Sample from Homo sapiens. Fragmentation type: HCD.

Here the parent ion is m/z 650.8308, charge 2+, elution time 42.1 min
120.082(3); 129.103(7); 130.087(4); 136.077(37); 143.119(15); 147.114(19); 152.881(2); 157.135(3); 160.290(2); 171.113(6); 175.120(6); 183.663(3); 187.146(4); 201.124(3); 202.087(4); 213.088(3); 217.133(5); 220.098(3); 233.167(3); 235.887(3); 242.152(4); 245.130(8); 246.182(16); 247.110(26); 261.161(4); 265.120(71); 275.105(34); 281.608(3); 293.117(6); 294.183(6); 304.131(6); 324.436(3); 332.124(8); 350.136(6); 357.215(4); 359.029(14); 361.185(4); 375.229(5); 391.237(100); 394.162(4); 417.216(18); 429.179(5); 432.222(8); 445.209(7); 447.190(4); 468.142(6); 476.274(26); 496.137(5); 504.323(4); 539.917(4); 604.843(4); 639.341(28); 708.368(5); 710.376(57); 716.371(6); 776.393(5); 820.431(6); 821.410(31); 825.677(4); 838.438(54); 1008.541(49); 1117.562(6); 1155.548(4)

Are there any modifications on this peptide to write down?
The answer is no.

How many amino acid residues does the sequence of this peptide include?
A total of 11 residues.

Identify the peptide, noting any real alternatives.
EYGLQAYTEVK - almost certain

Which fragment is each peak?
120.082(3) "n/a"; 129.103(7) "y1-H2O"; 130.087(4) "y1-NH3"; 136.077(37) "immonium Y"; 143.119(15) "internal GL-CO"; 147.114(19) "y1"; 152.881(2) "n/a"; 157.135(3) "n/a"; 160.290(2) "n/a"; 171.113(6) "internal GL"; 175.120(6) "n/a"; 183.663(3) "n/a"; 187.146(4) "n/a"; 201.124(3) "n/a"; 202.087(4) "n/a"; 213.088(3) "n/a"; 217.133(5) "n/a"; 220.098(3) "n/a"; 233.167(3) "n/a"; 235.887(3) "n/a"; 242.152(4) "internal LQ"; 245.130(8) "n/a"; 246.182(16) "y2"; 247.110(26) "n/a"; 261.161(4) "n/a"; 265.120(71) "a2"; 275.105(34) "b2-H2O"; 281.608(3) "n/a"; 293.117(6) "b2"; 294.183(6) "n/a"; 304.131(6) "n/a"; 324.436(3) "n/a"; 332.124(8) "b3-H2O"; 350.136(6) "b3"; 357.215(4) "y3-H2O"; 359.029(14) "n/a"; 361.185(4) "n/a"; 375.229(5) "y3"; 391.237(100) "n/a"; 394.162(4) "internal YTE"; 417.216(18) "n/a"; 429.179(5) "n/a"; 432.222(8) "n/a"; 445.209(7) "b4-H2O"; 447.190(4) "n/a"; 468.142(6) "n/a"; 476.274(26) "y4"; 496.137(5) "n/a"; 504.323(4) "n/a"; 539.917(4) "n/a"; 604.843(4) "n/a"; 639.341(28) "y5"; 708.368(5) "n/a"; 710.376(57) "y6"; 716.371(6) "n/a"; 776.393(5) "n/a"; 820.431(6) "y7-H2O"; 821.410(31) "y7-NH3"; 825.677(4) "n/a"; 838.438(54) "y7"; 1008.541(49) "y9"; 1117.562(6) "n/a"; 1155.548(4) "n/a"